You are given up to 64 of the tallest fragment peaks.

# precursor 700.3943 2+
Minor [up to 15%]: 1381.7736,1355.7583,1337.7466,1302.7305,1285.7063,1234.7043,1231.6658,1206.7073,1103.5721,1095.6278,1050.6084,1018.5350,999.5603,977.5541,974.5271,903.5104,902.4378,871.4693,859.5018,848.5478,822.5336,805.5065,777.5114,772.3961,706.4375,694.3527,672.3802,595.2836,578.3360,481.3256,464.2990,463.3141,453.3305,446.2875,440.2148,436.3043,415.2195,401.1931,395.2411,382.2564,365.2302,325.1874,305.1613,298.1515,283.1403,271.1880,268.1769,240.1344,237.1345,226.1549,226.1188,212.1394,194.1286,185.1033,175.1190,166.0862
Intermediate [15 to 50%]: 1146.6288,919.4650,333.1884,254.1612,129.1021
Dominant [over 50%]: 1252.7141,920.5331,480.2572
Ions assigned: y1+ +F (166.0862) | y4+ +GTR (480.2572) | y5+ +D (595.2836) | y6+ +V (694.3527) | y8+ +PQ (919.4650) | y9+ +V (1018.5350) | y10+ +K (1146.6288) | y11+ +R (1302.7305) | b2+ +PR (254.1612) | b3+ +K (382.2564) | b4+ +V (481.3256) | b6+ +PQ (706.4375) | b7+ +V (805.5065) | b8+ +D (920.5331) | b9+ +G (977.5541) | b11+ +TR (1234.7043) | y2-NH3+ (305.1613) | y8-NH3+ (902.4378) | y11-NH3+ (1285.7063) | b2-NH3+ (237.1345) | b3-NH3+ (365.2302) | b4-H2O+ (463.3141) | b4-NH3+ (464.2990) | b8-NH3+ (903.5104) | a4+ (453.3305) | a7+ (777.5114) | a11+ (1206.7073) | int PQ (226.1188) | int VPQ (325.1874) | int PQVD (440.2148)
Putative IDs:
* PRKVPQVDGTRF (almost certain, 99%)
PTMs: none
Elemental formula: C62H102N20O17
Monoisotopic mass: 1398.7732 Da
Share of listed intensity explained: 57%
Taxon: Caenorhabditis elegans
Order not fixed by the main ion series: P5-Q6, T10-R11

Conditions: Organism of origin: Caenorhabditis elegans. The peptides result from digestion with chymotrypsin.